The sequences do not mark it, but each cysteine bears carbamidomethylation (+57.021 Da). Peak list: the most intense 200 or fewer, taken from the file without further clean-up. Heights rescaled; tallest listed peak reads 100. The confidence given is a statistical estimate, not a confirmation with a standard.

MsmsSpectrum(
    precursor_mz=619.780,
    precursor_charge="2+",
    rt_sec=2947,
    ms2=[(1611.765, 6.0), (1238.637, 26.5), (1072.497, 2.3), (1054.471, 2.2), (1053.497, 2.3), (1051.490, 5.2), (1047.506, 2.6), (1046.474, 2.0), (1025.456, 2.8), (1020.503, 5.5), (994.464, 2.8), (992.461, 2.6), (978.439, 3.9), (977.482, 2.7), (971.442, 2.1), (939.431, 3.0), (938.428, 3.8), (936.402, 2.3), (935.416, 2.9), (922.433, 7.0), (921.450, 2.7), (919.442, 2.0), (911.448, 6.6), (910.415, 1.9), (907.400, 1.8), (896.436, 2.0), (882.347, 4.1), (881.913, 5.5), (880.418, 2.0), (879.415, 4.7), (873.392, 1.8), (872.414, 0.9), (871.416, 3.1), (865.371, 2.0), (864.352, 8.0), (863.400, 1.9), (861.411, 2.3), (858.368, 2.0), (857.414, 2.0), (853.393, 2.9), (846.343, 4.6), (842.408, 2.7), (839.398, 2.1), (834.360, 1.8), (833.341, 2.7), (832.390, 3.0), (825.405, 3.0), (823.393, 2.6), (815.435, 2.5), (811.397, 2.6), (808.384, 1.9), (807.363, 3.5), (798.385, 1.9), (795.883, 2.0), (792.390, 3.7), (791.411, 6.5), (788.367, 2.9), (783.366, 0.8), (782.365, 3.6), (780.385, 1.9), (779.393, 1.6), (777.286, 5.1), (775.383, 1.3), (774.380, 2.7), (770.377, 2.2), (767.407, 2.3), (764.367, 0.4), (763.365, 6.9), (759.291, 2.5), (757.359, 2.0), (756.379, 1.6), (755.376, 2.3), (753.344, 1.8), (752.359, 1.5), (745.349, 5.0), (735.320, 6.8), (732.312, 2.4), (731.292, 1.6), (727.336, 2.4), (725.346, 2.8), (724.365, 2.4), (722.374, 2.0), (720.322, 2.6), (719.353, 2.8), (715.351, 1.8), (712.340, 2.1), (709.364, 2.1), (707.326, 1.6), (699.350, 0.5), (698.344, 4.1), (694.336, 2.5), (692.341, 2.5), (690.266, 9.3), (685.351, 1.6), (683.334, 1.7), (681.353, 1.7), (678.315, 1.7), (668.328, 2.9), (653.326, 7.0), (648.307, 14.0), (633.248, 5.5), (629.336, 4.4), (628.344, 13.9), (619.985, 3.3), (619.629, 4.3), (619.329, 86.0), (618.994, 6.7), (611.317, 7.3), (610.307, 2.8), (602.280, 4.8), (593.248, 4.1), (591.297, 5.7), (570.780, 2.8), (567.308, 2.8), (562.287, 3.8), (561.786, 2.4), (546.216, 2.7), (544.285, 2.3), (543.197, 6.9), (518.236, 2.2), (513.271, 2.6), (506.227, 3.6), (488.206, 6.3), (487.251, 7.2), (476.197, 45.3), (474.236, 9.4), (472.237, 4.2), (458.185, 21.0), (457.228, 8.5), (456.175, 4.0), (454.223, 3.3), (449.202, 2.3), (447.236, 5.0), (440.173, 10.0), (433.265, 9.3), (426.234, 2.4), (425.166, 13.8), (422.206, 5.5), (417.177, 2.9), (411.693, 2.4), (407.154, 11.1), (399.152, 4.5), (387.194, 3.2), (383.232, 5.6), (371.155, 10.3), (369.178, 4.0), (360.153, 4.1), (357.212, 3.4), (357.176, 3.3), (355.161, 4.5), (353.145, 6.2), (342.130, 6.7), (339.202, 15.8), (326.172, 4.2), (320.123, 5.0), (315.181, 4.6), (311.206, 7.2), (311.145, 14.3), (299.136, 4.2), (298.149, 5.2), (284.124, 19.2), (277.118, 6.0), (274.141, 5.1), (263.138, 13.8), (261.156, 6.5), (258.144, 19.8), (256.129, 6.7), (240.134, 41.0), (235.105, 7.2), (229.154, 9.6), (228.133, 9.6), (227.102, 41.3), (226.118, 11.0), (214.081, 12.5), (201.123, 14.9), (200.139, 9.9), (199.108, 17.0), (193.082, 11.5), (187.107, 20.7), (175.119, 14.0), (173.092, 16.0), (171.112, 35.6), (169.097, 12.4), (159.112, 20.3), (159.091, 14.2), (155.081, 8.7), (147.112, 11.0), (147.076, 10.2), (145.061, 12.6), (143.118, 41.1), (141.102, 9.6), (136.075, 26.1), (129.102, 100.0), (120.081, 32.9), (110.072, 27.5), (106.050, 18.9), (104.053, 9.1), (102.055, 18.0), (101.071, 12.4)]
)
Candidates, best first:
#1 AVSVSFGDPEGSS (confidence 0.99)
Modified residues: none
Calculated mass: 1237.5463 Da
Explained intensity: 26%
Cleavages seen: 6 of 12
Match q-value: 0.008
Stretches of unproven order: A1-V2, S5-D8, P9-G11
Peak labels: y1 (106.050); y2 (193.082); y5 (476.197); y9 (882.347); b2 (171.112); b3 (258.144); b4 (357.212); b8 (763.365); b11 (1046.474); y5-H2O (458.185); b3-H2O (240.134); b4-H2O (339.202); b5-H2O (426.234); b8-H2O (745.349); b9-H2O (842.408); b10-H2O (971.442); a2 (143.118); internal SVS-H2O (256.129); internal SVS (274.141); internal PEG (284.124); internal FGD (320.123); internal DPE (342.130); internal PEGS (371.155); internal GDPE (399.152); internal SFGD (407.154); internal FGDP (417.177); imm(E) (102.055); imm(F) (120.081); b8 iso1 (764.367)

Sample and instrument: The sample was sourced from Mus musculus. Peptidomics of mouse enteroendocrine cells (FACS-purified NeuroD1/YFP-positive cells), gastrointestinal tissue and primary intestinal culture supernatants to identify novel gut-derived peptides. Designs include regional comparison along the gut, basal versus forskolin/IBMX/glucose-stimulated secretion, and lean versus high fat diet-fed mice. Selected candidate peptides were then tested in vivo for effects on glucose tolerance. Enzyme field: none; sample not digested. Source instrument: Q Exactive.